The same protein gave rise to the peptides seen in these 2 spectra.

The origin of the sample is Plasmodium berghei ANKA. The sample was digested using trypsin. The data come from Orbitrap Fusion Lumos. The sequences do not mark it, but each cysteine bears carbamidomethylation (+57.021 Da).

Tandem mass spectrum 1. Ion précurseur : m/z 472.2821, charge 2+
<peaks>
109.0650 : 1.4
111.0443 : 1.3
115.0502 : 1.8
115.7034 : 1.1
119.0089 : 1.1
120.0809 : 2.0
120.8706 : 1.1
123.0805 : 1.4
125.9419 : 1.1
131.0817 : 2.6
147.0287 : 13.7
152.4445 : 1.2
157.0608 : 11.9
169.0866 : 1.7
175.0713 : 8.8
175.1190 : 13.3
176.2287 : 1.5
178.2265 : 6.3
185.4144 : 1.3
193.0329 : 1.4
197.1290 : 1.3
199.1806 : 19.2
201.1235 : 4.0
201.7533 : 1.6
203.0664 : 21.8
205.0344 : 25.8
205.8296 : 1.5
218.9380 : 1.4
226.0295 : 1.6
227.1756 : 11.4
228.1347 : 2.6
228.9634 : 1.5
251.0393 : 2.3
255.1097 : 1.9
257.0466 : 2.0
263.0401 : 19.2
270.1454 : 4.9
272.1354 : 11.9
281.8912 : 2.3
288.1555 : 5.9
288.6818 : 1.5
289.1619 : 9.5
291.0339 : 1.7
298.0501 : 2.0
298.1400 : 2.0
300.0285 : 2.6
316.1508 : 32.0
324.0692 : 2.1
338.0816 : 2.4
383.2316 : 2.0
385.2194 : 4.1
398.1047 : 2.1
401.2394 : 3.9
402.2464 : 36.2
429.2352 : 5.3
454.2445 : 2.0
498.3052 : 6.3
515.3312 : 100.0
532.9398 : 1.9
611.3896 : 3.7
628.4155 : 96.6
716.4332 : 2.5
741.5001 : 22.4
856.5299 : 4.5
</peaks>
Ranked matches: {"SDIILLNR": 0.99}
Fragment annotation:
* 175.1190 = y(1)
* 289.1619 = y(2)
* 402.2464 = y(3)
* 515.3312 = y(4)
* 628.4155 = y(5)
* 741.5001 = y(6)
* 856.5299 = y(7)
* 203.0664 = b(2)
* 316.1508 = b(3)
* 429.2352 = b(4)
* 272.1354 = y(2)-NH3
* 385.2194 = y(3)-NH3
* 498.3052 = y(4)-NH3
* 611.3896 = y(5)-NH3
* 298.1400 = b(3)-H2O
* 175.0713 = a(2)
* 288.1555 = a(3)
* 401.2394 = a(4)
* 199.1806 = int II-CO
* 227.1756 = int II
* 228.1347 = int LN

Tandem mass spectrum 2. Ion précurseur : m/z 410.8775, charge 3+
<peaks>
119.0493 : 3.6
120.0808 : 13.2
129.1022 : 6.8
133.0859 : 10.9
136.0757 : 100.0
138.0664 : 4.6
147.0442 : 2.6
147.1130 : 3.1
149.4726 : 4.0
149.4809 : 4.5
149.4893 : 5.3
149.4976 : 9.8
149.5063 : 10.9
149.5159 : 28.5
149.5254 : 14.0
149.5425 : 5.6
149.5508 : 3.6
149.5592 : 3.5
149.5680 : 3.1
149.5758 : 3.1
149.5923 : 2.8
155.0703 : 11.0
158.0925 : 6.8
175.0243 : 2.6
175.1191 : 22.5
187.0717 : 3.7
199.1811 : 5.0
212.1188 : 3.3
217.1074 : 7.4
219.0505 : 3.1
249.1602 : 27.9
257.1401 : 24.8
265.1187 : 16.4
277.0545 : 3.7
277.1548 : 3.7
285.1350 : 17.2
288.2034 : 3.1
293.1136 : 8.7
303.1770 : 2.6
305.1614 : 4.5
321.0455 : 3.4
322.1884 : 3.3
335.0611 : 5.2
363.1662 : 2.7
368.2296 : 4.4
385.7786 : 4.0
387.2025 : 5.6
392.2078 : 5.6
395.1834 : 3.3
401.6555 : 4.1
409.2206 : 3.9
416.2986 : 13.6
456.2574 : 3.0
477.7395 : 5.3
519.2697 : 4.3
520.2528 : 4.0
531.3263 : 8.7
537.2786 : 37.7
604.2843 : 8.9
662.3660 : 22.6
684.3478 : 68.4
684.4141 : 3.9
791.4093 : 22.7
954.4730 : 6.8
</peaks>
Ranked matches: {"YIYEMDKLR": 0.99}
Fragment annotation:
* 175.1191 = y(1)
* 288.2034 = y(2)
* 416.2986 = y(3)
* 531.3263 = y(4)
* 662.3660 = y(5)
* 791.4093 = y(6)
* 954.4730 = y(7)
* 477.7395 = y(7)++
* 277.1548 = b(2)
* 158.0925 = y(1)-NH3
* 387.2025 = y(6)-H2O++
* 249.1602 = a(2)
* 136.0757 = imm(Y)

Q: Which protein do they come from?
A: E1-E2 ATPase, putative (PBANKA_1361600, A0A509AQP0).